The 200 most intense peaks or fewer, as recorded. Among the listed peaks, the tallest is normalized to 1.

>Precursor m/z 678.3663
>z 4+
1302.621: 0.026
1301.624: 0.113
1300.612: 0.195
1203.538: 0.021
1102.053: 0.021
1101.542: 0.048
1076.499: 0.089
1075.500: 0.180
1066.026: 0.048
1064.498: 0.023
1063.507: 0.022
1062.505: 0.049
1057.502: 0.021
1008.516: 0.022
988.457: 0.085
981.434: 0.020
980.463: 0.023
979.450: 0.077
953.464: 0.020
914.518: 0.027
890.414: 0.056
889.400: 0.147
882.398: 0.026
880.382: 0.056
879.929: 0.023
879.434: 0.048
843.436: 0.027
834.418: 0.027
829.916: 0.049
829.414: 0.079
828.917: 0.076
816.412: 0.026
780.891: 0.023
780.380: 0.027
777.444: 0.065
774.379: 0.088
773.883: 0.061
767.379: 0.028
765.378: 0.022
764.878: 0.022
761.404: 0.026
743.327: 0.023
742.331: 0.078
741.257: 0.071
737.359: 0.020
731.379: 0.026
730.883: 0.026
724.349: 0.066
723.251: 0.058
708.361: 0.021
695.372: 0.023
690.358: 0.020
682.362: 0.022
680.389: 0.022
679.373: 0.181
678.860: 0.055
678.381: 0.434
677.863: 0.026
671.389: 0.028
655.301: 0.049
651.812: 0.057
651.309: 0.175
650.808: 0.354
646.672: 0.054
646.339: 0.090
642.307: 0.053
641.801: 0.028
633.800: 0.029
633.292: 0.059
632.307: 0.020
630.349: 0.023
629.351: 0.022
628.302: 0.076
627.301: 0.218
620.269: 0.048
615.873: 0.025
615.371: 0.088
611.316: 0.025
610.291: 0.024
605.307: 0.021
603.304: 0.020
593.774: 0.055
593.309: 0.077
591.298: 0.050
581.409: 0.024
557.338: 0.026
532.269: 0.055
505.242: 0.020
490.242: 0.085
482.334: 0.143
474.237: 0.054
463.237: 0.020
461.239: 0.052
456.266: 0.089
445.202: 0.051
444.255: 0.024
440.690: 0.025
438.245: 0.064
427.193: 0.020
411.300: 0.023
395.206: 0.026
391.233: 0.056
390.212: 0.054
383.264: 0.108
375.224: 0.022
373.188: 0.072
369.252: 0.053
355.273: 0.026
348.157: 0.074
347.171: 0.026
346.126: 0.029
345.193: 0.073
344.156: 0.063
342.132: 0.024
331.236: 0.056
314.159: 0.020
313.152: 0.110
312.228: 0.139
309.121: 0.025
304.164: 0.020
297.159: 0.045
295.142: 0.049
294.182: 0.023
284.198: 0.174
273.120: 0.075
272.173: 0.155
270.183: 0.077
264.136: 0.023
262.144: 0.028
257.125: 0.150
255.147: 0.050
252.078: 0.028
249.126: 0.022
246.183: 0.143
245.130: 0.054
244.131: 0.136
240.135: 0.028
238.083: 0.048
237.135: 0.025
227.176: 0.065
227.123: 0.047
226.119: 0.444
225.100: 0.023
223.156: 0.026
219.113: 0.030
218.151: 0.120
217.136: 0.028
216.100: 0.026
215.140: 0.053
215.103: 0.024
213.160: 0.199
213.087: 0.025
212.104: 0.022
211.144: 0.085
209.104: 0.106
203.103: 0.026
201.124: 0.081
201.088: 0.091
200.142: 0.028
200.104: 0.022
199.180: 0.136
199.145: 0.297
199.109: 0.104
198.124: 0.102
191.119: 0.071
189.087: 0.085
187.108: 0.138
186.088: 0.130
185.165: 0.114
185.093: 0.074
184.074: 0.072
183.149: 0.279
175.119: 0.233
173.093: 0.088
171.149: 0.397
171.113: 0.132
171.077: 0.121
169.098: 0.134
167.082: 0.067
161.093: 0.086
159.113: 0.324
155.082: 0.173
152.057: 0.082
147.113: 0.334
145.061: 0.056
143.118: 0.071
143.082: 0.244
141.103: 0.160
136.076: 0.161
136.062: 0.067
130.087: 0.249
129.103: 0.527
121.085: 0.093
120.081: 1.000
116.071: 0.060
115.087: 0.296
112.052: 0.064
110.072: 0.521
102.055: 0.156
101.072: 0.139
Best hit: VVLVAVPGAFTPTC[Carbamidomethyl]QQQHVPSYLAK
Conf.: 90%
Competing matches: none close
Theoretical neutral mass: 2709.4312 Da
Mass error: +1.8 ppm
From protein: Thioredoxin peroxidase (NCU03151, Q7SDU1)
Location: 47-71
Protein's organism: Neurospora crassa
Order not fixed by the main ion series: P7-F10, T13-Q17, V19-Y22
Identified fragments: 147.113 is y1, 218.151 is y2, 331.236 is y3, 777.444 is y7, 914.518 is y8, 780.380 is y13++, 828.917 is y14++, 879.434 is y15++, 767.379 is y21+++, 199.145 is b2, 312.228 is b3, 411.300 is b4, 482.334 is b5, 581.409 is b6, 129.103 is y1-H2O, 130.087 is y1-NH3, 200.142 is y2-H2O, 201.124 is y2-NH3, 1008.516 is b19-NH3++, 171.149 is a2, 226.119 is PGA internal, 270.183 is VAV internal, 284.198 is LVA internal, 348.157 is PSY internal, 373.188 is PGAF internal, 383.264 is VLVA internal, 461.239 is PSYL internal, 474.237 is PGAFT internal, 101.072 is imm(Q), 110.072 is imm(H), 120.081 is imm(F), 136.076 is imm(Y), 121.085 is imm(F) isotope, 227.123 is PGA internal isotope, 829.414 is y14++ isotope, 829.916 is y14++ 2nd isotope, 879.929 is y15++ isotope

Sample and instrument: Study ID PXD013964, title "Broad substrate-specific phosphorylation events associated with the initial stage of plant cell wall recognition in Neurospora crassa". Derived from Neurospora crassa. Proteins were cut into peptides with trypsin. Instrument | Q Exactive.